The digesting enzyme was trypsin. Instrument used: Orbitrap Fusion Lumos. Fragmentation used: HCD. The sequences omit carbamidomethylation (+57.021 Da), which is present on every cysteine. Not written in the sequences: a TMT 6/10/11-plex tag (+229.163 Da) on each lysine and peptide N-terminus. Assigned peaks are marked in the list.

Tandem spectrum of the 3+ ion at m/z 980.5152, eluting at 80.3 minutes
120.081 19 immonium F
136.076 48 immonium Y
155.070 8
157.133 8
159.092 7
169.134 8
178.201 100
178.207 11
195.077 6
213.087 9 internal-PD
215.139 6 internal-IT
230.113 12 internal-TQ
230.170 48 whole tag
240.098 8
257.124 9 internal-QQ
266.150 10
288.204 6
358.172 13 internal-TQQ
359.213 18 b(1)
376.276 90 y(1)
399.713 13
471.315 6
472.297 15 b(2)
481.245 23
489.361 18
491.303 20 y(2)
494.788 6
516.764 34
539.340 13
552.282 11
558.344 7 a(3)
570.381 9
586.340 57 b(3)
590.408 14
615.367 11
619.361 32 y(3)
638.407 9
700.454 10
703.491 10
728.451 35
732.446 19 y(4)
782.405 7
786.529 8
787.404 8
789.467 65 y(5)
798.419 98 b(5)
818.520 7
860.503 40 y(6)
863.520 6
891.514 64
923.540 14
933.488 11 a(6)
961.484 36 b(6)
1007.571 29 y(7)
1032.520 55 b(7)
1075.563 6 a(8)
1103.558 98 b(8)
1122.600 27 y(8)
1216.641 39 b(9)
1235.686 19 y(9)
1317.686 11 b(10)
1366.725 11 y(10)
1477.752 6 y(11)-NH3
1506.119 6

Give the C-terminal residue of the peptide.
K, lysine.

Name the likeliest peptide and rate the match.
1) EINPDYAAITQQMLDFAGLQDK, 0.99

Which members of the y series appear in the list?
y1, y2, y3, y4, y5, y6, y7, y8, y9 and y10.